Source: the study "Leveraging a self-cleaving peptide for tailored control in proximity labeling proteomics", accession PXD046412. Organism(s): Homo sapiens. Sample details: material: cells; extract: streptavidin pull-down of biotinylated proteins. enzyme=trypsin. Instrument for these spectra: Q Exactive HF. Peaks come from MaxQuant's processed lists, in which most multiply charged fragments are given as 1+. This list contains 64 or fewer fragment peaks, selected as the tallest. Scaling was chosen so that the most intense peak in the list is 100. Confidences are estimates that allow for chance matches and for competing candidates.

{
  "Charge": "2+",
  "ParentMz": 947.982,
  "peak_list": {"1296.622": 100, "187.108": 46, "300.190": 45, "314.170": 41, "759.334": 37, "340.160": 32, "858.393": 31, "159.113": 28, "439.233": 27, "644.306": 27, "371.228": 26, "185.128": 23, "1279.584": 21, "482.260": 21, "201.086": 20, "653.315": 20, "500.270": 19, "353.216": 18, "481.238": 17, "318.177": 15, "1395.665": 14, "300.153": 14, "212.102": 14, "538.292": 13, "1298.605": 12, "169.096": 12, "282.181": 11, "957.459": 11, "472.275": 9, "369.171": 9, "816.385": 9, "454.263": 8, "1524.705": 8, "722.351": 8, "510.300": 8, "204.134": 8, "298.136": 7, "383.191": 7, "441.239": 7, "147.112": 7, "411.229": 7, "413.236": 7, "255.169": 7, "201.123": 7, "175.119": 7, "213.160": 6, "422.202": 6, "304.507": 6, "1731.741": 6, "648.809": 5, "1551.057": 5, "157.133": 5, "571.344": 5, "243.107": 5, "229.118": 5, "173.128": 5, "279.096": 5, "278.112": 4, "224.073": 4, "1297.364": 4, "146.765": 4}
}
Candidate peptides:
- SVLAEVPNQVVDYYNGK, 99%
Mods: none | Formula: C85H131N21O28 | Calculated mass: 1893.9472 Da | Explained intensity: 78% | Bonds covered: 13 of 16 | Source protein: Copine-4 (CPNE4, Q96A23) | Protein's organism: Homo sapiens | Stretches of unproven order: S1-V2, P7-Q9
Peak assignments: y11 (1296.622), b2 (187.108), b3 (300.190), internal-LAE (314.170), y6 (759.334), internal-PNQ (340.160), y7 (858.393), a2 (159.113), y5 (644.306), b4 (371.228), internal-LA (185.128), y11-NH3 (1279.584), b5-H2O (482.260), internal-AE (201.086), b5 (500.270), b4-H2O (353.216), y4 (481.238), y3 (318.177), y12 (1395.665), internal-AEV (300.153), internal-PN (212.102), b2-H2O (169.096), b3-H2O (282.181), y8 (957.459), a5 (472.275), y13 (1524.705), y2 (204.134), y1 (147.112), internal-VLAE (413.236), internal-EV-CO (201.123), internal-VL (213.160), y11 2+ (648.809), internal-LA-CO (157.133), internal-NQ (243.107), internal-EV (229.118), internal-DY (279.096), internal-YN (278.112)